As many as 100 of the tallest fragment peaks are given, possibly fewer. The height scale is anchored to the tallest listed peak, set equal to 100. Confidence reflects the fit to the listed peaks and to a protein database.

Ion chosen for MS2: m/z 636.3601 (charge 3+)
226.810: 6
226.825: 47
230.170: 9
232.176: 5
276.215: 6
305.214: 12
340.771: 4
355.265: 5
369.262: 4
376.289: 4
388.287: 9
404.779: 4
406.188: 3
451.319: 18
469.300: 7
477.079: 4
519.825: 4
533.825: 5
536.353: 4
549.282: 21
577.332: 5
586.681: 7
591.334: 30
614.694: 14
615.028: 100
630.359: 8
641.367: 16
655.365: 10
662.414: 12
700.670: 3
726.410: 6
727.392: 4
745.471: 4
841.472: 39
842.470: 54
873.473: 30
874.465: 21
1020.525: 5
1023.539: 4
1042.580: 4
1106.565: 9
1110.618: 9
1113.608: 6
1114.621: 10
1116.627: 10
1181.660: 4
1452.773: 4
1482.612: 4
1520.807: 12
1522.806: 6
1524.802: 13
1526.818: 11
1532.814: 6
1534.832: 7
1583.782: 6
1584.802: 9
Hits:
  [TMTpro]-K[TMTpro]AEEDQM[Oxidation]K[TMTpro] (90%)
Modifications: a TMTpro tag on the N-terminus, a TMTpro tag on K1, oxidation on M7 and a TMTpro tag on K8; Chemical formula: C63[13C]21H142N14[15N]6O26S; Calculated monoisotopic mass: 1906.0651 Da; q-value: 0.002; Source protein: Methyl-accepting chemotaxis protein (mcpA, Q6MJE7); Species: Bdellovibrio bacteriovorus; Precursor neutral mass: 1906.058 Da
Explained peaks:
y1: 451.319
y3: 726.410
b1 2+: 369.262
b2 2+: 404.779
b3 2+: 469.300
b4 2+: 533.825
b5: 1181.660
b5 2+: 591.334
b6 2+: 655.365
y3-CH4SO: 662.414
y7-CH4SO: 1106.565
p-CH4SO 3+: 615.028
p-H2O 3+: 630.359
whole tag: 305.214

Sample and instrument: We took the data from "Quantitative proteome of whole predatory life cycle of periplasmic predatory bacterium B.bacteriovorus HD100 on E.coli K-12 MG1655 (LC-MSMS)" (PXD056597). Organism(s): Bdellovibrio bacteriovorus HD100. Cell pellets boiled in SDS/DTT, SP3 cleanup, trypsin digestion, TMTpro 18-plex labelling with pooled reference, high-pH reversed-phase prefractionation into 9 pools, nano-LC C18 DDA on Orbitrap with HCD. Experimental condition: strain: HD100 and K-12 MG1655; material: cell pellet; genotype: wild type; medium: Ca/HEPES buffer. The peptides result from digestion with trypsin. Tandem mass spectra were obtained on Orbitrap Fusion Lumos.